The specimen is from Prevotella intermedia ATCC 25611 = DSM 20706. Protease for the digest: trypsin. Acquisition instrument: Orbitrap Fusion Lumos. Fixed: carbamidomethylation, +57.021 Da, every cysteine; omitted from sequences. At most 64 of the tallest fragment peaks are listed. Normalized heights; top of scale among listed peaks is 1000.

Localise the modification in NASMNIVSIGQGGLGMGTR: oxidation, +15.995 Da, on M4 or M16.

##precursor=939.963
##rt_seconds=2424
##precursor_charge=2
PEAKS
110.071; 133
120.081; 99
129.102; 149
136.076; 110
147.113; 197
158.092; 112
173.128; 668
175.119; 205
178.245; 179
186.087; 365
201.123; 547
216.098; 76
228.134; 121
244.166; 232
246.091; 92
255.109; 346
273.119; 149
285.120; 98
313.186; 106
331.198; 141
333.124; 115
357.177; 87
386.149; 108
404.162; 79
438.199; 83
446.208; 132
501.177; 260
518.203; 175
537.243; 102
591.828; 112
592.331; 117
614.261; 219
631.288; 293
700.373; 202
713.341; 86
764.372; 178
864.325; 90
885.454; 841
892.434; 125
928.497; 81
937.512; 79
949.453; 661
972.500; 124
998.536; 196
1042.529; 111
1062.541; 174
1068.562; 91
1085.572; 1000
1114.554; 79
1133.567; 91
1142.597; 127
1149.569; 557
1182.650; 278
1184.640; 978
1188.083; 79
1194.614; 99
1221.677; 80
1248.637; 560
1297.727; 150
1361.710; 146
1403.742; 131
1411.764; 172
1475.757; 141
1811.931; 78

Looking at y10 at 949.453, y12 at 1149.569 and y13 at 1248.637, the match is with M16, not with M4. Result: site M16, NASMNIVSIGQGGLGM[Oxidation]GTR.

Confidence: firm
Ions assigned: a2 at 158.092, y1 at 175.119, b2 at 186.087, internal GGL at 228.134, b3-H2O at 255.109, b3 at 273.119, internal SMN at 333.124, b4-H2O at 386.149, b4 at 404.162, internal SMNI at 446.208, b5-NH3 at 501.177, b5 at 518.203, y5 at 537.243, b6-NH3 at 614.261, b6 at 631.288, y8-CH4SO at 700.373, y8 at 764.372, y10-CH4SO at 885.454, y9 at 892.434, y10 at 949.453, y11-CH4SO at 998.536, y11 at 1062.541, y12-CH4SO at 1085.572, y12 at 1149.569, y13-CH4SO at 1184.640, y13 at 1248.637, y14-CH4SO at 1297.727, y14 at 1361.710, y15-CH4SO at 1411.764, y15 at 1475.757